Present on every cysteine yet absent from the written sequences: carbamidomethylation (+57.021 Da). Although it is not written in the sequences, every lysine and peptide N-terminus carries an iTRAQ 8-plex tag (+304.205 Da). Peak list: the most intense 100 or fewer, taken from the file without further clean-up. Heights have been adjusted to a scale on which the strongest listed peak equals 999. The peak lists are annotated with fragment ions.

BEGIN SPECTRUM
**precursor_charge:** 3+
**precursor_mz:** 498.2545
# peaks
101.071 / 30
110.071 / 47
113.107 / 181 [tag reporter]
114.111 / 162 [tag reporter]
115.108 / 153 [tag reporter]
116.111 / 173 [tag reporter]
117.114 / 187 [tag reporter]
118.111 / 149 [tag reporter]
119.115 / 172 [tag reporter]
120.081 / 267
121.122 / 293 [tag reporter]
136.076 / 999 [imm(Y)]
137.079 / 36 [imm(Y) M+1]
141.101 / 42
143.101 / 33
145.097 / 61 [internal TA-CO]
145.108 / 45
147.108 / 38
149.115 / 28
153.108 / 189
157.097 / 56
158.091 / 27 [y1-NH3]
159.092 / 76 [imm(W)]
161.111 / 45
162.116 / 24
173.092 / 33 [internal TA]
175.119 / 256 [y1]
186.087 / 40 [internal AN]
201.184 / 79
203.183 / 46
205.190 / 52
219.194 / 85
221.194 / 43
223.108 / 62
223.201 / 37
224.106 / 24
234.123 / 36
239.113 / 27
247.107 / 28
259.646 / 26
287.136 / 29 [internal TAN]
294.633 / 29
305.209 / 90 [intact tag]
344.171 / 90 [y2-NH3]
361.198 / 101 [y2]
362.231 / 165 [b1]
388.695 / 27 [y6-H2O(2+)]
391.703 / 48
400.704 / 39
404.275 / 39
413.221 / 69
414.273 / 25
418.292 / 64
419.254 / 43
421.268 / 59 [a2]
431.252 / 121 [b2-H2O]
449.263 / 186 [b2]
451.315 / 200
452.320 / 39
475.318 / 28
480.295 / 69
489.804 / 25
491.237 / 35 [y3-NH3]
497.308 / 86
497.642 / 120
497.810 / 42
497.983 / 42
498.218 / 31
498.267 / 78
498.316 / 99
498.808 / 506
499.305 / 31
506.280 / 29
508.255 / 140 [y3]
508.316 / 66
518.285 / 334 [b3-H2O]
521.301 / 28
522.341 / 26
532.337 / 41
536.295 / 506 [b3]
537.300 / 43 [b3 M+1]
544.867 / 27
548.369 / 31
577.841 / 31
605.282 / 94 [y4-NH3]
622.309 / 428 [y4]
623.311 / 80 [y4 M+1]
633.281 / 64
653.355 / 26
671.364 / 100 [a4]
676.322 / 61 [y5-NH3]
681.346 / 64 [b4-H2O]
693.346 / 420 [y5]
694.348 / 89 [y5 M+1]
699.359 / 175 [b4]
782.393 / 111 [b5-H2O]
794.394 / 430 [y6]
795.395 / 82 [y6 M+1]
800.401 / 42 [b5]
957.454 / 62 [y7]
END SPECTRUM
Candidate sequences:
1. GSSYTANFWR (0.99)
Precursor error: +0.2 ppm | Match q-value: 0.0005 | Protein: Purine permease (PHATRDRAFT_52619, B7GBV6) | Taxon: Phaeodactylum tricornutum

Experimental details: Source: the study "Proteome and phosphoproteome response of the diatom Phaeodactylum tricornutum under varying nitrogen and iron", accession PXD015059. The biological material was derived from Phaeodactylum tricornutum. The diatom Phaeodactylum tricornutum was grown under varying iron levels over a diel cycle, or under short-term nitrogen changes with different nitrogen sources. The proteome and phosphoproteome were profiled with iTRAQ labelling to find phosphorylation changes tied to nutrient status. Sample details: material: cells. The protease here was trypsin. MS used: LTQ Orbitrap Velos.